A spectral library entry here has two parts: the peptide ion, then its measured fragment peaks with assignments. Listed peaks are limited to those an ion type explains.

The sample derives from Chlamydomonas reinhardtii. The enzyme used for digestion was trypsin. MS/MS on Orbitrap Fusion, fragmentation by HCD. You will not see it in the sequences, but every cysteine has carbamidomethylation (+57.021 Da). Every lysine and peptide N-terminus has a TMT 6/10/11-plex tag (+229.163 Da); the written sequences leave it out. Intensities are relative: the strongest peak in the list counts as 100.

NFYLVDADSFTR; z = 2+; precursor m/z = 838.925
120.080 14 Imm-F
136.075 19 Imm-Y
175.119 41 y1
230.170 59 cleaved tag
259.140 14 y2-NH3
316.217 11 a1
344.213 41 b1
463.285 16 a2
491.282 42 b2
510.268 100 y4
626.351 11 a3
654.346 47 b3
696.332 87 y6
767.434 44 b4
811.355 13 y7
829.931 24 precursor-H2O²⁺
830.421 49 precursor-NH3²⁺
866.502 29 b5
910.435 25 y8
981.525 62 b6
1023.510 31 y9
1167.589 50 b8
1186.581 37 y10
1254.622 21 b9
1333.640 20 y11
Confidence: 99%

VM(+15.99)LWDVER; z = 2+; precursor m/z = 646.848
175.119 7 y1
230.171 3 cleaved tag
287.135 1 y2-NH3
301.244 8 a1
329.239 3 b1
403.231 11 y3
525.362 2 b3-CH4SO
589.360 1 b3
614.849 100 precursor-CH4SO²⁺
704.339 1 y5
817.421 1 y6
826.468 11 b5-CH4SO
890.467 5 b5
900.459 5 y7-CH4SO
925.538 2 b6-CH4SO
989.534 1 b6
1054.578 3 b7-CH4SO
1118.578 1 b7
Confidence: 99%